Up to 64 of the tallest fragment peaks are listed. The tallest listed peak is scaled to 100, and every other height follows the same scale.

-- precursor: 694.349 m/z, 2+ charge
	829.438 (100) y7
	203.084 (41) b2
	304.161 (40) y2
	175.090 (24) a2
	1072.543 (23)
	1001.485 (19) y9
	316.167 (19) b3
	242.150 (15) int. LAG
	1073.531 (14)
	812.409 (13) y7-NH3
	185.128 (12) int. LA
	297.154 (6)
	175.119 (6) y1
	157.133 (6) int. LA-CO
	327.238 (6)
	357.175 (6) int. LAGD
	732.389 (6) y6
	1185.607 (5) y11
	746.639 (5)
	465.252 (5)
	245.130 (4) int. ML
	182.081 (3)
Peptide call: AMLAGDPSILDER (firm, 99%)
Chemical formula: C58H98N16O21S
Monoisotopic mass: 1386.6813 Da
Share of listed intensity explained: 84%
Bonds covered: 7 of 12
Peptide ends: one end was not made by the enzyme
Residues the ladder does not order: A1-M2, G5-D6, S8-D11

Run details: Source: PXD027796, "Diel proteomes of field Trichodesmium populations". The sample: organism: Trichodesmium; material: colonies of mixed morphology; setting: open ocean surface, subtropical Atlantic; extract: SDS protein extract, tryptic digest. Cleavage enzyme: trypsin. Which instrument? Q Exactive HF.